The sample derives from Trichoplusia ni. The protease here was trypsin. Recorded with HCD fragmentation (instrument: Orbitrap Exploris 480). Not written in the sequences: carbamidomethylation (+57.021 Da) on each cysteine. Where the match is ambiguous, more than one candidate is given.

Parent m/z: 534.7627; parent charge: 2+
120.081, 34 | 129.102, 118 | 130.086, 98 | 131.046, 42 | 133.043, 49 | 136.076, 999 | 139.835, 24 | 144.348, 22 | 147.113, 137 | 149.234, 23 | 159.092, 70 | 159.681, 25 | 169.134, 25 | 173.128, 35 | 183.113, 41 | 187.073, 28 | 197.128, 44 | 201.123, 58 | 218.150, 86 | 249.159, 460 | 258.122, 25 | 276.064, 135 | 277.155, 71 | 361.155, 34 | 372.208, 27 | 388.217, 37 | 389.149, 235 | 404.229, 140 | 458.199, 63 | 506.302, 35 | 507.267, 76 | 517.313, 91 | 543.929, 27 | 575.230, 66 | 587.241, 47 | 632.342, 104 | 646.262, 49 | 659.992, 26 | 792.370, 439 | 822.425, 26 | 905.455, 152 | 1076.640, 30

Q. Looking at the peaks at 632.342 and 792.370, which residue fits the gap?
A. The spacing of 160.028 matches cysteine (C) with carbamidomethylation, whose residue mass is 160.031.

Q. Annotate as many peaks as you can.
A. y1-H2O 129.102 | y1-NH3 130.086 | imm C(cam) 133.043 | imm Y 136.076 | y1 147.113 | imm W 159.092 | y2-NH3 201.123 | y2 218.150 | a2 249.159 | internal WA 258.122 | internal CD 276.064 | b2 277.155 | internal LCD 389.149 | y3 404.229 | y4 517.313 | internal CDLW 575.230 | y5 632.342 | y6 792.370 | y7 905.455

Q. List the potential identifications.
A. YLCDLWAK
Probability correct: 0.99